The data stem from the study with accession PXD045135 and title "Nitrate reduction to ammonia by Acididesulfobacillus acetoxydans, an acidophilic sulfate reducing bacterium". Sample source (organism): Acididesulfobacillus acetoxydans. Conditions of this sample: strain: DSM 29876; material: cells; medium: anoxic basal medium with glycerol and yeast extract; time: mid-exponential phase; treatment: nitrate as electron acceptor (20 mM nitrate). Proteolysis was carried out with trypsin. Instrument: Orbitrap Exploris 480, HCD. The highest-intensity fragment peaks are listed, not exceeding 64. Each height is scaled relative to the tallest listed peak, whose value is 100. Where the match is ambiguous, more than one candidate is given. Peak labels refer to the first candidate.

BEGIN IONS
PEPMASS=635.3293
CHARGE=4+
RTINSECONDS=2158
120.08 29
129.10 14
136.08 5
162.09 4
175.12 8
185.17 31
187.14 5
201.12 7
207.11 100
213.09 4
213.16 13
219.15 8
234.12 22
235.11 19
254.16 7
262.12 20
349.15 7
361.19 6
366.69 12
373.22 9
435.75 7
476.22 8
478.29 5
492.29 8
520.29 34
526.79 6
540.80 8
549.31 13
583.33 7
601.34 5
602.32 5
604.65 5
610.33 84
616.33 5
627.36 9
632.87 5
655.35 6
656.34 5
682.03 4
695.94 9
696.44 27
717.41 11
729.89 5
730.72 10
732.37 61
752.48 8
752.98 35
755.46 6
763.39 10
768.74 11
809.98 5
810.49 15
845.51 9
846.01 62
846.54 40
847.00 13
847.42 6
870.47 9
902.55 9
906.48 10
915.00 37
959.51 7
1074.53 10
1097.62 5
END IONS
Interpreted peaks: a2 at 207.11, y15+++ at 610.33, y6 at 732.37, y15++ at 915.00, y4 at 520.29, immonium F at 120.08, int(FN-CO) at 234.12, int(FN) at 262.12, b2 at 235.11, y6++ at 366.69, y19+++ at 768.74, y18+++ at 730.72, y9 at 1074.53, y15-NH3++ at 906.48, y3 at 373.22, int(NFVD) at 476.22, y1 at 175.12, b3 at 349.15, y8 at 959.51, int(PR) at 254.16, int(PRPYIK) at 755.46, int(NFV) at 361.19, immonium Y at 136.08, int(DP) at 213.09
Ranked matches: {"SFNFVDPRPYIKDINPDFPTR": "90%"}
Formula: C118H172N30O33; Calculated mass: 2537.2703 Da; Mass error: +7.0 ppm; Intensity explained: 53%; Bonds covered: 9 of 20